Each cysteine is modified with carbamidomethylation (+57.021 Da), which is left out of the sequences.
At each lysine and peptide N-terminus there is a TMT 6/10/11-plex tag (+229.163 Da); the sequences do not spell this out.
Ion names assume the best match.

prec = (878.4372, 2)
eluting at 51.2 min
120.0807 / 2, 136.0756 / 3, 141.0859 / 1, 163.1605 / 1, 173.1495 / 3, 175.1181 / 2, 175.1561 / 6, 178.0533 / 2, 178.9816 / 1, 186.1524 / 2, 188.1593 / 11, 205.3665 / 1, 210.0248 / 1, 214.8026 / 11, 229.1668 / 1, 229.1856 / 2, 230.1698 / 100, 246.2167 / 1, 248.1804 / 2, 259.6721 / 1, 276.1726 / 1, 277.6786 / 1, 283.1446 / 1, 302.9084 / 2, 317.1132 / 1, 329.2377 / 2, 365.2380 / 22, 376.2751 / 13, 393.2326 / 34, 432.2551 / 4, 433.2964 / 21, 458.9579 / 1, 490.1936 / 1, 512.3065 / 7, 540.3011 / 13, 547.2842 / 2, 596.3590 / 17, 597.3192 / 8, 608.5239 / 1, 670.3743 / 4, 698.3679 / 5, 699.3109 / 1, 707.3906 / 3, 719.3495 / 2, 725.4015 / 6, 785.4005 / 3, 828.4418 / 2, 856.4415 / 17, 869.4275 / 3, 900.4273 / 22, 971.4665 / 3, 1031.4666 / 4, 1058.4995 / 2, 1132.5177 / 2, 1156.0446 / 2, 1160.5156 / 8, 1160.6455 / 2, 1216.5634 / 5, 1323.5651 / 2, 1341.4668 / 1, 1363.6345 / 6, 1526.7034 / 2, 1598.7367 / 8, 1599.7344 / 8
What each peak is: 376.2751 -> y1 +K | 433.2964 -> y2 +G | 596.3590 -> y3 +Y | 725.4015 -> y4 +E | 856.4415 -> y5 +M | 971.4665 -> y6 +D | 1058.4995 -> y7 +S | 1216.5634 -> y9 +GT | 1363.6345 -> y10 +F | 393.2326 -> b1 +Y | 540.3011 -> b2 +F | 597.3192 -> b3 +G | 698.3679 -> b4 +T | 785.4005 -> b5 +S | 900.4273 -> b6 +D | 1031.4666 -> b7 +M | 1160.5156 -> b8 +E | 1323.5651 -> b9 +Y | 707.3906 -> y4-H2O | 365.2380 -> a1 | 512.3065 -> a2 | 670.3743 -> a4 | 1132.5177 -> a8 | 869.4275 -> prec-H2O^2 | 120.0807 -> Imm-F | 136.0756 -> Imm-Y | 230.1698 -> tag ion
Best hit: YFGTSDMEYGK (very strong)
Mods: only the fixed ones
Molecular formula: C74[13C]8H120N14[15N]2O24S
Precursor mass error: +0.4 ppm
Explained intensity: 78%
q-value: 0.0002
Precursor neutral mass: 1754.860 Da

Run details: The enzyme used for digestion was trypsin.